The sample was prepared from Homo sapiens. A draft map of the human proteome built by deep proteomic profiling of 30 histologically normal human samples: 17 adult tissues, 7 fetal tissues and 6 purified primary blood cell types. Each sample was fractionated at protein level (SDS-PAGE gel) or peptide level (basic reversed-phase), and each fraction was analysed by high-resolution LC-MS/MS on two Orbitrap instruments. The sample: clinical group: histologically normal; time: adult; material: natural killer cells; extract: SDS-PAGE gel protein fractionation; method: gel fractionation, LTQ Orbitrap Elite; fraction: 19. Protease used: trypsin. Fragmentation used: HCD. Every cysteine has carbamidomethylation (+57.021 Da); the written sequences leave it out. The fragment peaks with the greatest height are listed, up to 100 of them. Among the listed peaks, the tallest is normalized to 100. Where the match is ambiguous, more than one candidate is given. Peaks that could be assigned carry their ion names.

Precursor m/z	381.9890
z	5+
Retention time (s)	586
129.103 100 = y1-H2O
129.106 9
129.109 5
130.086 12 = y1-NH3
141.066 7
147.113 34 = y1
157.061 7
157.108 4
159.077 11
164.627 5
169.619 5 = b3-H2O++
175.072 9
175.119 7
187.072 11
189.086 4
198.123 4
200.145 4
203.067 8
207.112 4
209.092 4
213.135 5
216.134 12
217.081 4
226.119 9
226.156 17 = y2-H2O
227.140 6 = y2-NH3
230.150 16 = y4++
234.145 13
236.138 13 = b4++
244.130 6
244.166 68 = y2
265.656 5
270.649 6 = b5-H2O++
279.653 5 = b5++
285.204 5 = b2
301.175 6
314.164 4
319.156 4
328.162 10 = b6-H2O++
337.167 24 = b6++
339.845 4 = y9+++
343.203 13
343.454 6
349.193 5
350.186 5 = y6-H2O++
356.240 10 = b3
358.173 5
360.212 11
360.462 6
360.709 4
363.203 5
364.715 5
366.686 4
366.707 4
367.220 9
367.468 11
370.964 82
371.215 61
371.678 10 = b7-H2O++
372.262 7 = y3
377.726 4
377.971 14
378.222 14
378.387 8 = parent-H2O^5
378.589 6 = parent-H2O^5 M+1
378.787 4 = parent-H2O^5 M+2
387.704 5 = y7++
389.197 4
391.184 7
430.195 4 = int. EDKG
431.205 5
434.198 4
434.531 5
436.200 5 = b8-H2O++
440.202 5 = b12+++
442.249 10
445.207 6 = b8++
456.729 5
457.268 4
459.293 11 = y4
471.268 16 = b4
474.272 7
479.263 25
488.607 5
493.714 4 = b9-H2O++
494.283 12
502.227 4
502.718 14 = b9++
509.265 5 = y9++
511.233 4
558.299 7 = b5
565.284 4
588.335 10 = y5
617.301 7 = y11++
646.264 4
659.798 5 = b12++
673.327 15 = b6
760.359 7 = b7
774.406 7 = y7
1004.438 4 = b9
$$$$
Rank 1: RKADSDSEDKGEESKPK
Assignment confidence: 0.99
Also possible: none in contention
Modified residues: none; Molecular formula: C76H128N24O33; Calculated mass: 1904.9076 Da; Precursor mass error: +0.6 ppm; Share of listed intensity explained: 48%